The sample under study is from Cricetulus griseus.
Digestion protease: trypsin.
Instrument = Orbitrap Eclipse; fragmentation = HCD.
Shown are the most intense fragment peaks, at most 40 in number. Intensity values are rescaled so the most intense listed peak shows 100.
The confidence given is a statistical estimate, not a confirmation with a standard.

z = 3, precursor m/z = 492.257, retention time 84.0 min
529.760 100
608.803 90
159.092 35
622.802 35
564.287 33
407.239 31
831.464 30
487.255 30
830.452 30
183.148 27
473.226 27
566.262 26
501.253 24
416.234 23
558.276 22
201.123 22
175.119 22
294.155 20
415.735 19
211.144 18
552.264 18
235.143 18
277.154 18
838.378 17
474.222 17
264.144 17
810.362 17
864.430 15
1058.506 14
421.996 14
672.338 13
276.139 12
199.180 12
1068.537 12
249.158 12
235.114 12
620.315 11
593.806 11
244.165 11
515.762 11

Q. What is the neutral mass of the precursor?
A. Taking the proton mass 1.00728 off the m/z and then multiplying by 3 gives 1473.749 Da.

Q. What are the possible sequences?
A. LGVHPLSC(cam)HGWVL
How sure: almost certain

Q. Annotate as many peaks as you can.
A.
- 159.092: Imm-W
- 294.155: int GVH
- 407.239: b4
- 501.253: b9 2+
- 529.760: b10 2+
- 622.802: b11 2+
- 672.338: b12 2+
- 864.430: b8
- 1058.506: b10
- 1068.537: y9

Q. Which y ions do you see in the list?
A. y9.